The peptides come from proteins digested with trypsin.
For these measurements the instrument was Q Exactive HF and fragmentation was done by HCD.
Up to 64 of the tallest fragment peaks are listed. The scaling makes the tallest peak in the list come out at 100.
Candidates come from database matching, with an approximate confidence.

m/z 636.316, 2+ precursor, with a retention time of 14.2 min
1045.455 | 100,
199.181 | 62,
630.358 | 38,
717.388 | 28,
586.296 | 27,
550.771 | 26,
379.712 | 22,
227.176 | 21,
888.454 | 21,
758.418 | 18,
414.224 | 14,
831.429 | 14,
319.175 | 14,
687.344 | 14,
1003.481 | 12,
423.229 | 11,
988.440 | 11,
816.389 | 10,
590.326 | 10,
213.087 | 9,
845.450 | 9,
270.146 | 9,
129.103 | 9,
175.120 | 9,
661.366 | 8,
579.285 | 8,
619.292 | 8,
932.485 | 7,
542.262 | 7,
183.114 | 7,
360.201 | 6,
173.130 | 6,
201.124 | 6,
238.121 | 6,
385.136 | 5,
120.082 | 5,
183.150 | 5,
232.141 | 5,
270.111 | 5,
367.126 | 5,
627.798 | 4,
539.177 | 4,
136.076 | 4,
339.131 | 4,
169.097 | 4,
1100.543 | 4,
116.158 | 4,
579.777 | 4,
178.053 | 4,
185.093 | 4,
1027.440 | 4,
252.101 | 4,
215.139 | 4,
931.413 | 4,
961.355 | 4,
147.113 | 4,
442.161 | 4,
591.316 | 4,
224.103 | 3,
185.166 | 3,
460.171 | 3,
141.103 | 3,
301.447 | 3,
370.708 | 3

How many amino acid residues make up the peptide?
12 amino acid residues.

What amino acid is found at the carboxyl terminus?
R = arginine.

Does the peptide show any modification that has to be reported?
Nope.

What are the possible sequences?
{"LIGGDETPEGQR": 0.99}

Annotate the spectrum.
| m/z | ion |
|---|---|
| 175.120 | y1 |
| 199.181 | a2 |
| 227.176 | b2 |
| 360.201 | y3 |
| 579.777 | y11^2 |
| 586.296 | y5 |
| 627.798 | precursor-17^2 |
| 687.344 | y6 |
| 816.389 | y7 |
| 931.413 | y8 |
| 988.440 | y9 |
| 1027.440 | y10-18 |
| 1045.455 | y10 |

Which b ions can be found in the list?
b2.